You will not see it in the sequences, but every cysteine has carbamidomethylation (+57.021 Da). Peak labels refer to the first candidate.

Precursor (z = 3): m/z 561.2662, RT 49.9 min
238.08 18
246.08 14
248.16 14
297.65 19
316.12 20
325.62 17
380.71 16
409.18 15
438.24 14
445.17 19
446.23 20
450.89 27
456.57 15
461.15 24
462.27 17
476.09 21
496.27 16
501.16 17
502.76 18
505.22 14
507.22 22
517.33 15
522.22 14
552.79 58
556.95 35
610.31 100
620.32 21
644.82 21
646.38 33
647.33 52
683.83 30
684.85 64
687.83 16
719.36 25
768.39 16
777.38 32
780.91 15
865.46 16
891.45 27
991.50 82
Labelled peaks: 517.33 y4, 646.38 y5, 991.50 y8, 552.79 y9 2+, 610.31 y10 2+, 683.83 y11 2+, 719.36 y12 2+, 316.12 b3, 445.17 b4-H2O
Leading candidate: EDAFDITDEEKIEK (0.99)
Modifications: none
Elemental formula: C72H112N16O30
Matched intensity: 36%
Backbone bonds with an ion: 7 of 13
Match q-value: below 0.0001
Order not shown by the fragments: E1-D2, T7-E9, K11-K14

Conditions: The sample was sourced from Flavobacterium johnsoniae. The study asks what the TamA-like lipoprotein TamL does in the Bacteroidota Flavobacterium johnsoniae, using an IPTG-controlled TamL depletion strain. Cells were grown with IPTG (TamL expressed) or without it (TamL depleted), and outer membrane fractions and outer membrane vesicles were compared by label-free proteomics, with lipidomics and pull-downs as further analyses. Sample details: medium: CYE medium. Digestion was done with trypsin. Acquisition instrument: timsTOF Pro.